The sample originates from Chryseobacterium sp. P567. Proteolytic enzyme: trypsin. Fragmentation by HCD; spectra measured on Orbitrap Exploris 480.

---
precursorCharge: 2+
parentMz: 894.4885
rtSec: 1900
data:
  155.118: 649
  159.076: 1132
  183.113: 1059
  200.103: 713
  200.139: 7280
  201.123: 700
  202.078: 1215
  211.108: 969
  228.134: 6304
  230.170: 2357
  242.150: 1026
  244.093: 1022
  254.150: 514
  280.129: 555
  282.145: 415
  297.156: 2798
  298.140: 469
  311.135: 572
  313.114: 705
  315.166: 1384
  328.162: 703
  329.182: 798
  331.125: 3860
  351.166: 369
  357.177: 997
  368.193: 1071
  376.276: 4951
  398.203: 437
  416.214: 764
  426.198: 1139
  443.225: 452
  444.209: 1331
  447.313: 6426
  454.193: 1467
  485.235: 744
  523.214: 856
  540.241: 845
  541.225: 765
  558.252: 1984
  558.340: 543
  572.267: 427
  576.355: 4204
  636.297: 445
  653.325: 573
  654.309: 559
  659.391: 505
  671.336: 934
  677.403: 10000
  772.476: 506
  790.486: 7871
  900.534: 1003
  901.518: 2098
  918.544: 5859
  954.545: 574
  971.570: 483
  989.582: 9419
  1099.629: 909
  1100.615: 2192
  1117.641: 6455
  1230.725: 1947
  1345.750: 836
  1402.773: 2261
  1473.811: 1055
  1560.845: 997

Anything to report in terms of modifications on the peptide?
Yes, it is modified: a TMT 6/10/11-plex tag on K15.

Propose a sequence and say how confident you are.
1) NLSAGDIQAQLTEAK(tmt) [confident, 99%]

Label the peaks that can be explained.
376.28  y_1
447.31  y_2
576.36  y_3
677.40  y_4
790.49  y_5
918.54  y_6
989.58  y_7
1117.64  y_8
1230.73  y_9
1345.75  y_10
1402.77  y_11
1473.81  y_12
1560.85  y_13
228.13  b_2
315.17  b_3
443.23  b_5
558.25  b_6
671.34  b_7
558.34  y_3-H2O
659.39  y_4-H2O
772.48  y_5-H2O
900.53  y_6-H2O
901.52  y_6-NH3
971.57  y_7-H2O
1099.63  y_8-H2O
1100.62  y_8-NH3
211.11  b_2-NH3
297.16  b_3-H2O
298.14  b_3-NH3
368.19  b_4-H2O
426.20  b_5-NH3
540.24  b_6-H2O
541.23  b_6-NH3
653.33  b_7-H2O
654.31  b_7-NH3
200.14  a_2
159.08  internal-SA
183.11  internal-LS-H2O
200.10  internal-QA
201.12  internal-LS
242.15  internal-IQ
244.09  internal-AGD
328.16  internal-QAQ
329.18  internal-LSAG
331.13  internal-SAGD
357.18  internal-DIQ
230.17  intact tag

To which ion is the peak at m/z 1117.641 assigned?
It is y_8 at m/z 1117.641: the last 8 residues (QAQLTEAK), charge 1+.